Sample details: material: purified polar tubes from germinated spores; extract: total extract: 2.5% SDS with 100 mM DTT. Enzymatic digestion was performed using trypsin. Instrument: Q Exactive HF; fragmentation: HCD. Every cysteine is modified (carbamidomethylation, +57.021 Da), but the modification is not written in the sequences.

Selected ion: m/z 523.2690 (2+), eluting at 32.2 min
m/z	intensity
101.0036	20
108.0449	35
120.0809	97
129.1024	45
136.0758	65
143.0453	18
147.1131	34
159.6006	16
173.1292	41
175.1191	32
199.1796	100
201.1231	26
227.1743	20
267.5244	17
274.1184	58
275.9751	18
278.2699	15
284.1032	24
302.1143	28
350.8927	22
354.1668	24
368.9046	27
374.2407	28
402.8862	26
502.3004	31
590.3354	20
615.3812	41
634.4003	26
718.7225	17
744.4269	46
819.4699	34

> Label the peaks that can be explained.
175.1191 -> y1 +R, 502.3004 -> y4 +VVE, 615.3812 -> y5 +I, 744.4269 -> y6 +E, 302.1143 -> b2 +DW, 284.1032 -> b2-H2O, 274.1184 -> a2

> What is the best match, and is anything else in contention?
DWEIVVER (confident)

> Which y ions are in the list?
y1, y4, y5 and y6.

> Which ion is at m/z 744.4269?
Identity of m/z 744.4269: y6 - the last 6 residues (EIVVER), charge 1+.

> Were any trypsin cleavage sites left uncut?
It has none.

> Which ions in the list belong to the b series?
b2.